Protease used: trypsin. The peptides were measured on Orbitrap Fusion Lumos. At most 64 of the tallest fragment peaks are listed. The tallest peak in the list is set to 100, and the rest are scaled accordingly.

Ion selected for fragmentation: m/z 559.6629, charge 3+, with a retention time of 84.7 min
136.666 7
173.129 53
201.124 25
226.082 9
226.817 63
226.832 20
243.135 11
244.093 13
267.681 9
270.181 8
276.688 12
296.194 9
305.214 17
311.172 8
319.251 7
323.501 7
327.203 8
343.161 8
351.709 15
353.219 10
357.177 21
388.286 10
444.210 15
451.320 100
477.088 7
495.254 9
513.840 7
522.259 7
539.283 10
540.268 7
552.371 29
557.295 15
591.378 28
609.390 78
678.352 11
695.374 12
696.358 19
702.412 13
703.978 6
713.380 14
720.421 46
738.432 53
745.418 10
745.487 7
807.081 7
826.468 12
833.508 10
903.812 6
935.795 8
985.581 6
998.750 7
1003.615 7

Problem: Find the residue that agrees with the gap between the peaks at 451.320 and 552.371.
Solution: Gap of 101.051 observed, consistent with residue mass 101.048 for threonine (T).

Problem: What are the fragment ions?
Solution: 451.320: y1; 552.371: y2; 276.688: y2^2+; 609.390: y3; 738.432: y4; 201.124: b2; 444.210: b4; 557.295: b5; 713.380: b7; 826.468: b8; 267.681: y2-18^2+; 591.378: y3-18; 296.194: y3-18^2+; 720.421: y4-18; 833.508: y5-18; 1003.615: y7-18; 539.283: b5-18; 540.268: b5-17; 695.374: b7-18; 696.358: b7-17; 173.129: a2; 226.082: internal EN-18; 243.135: internal IE; 244.093: internal EN; 270.181: internal IVG; 327.203: internal NIV; 343.161: internal VEN; 357.177: internal ENI; 305.214: intact tag

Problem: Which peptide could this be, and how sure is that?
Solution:
1. TVENIVGLIEGTK(+304.21), high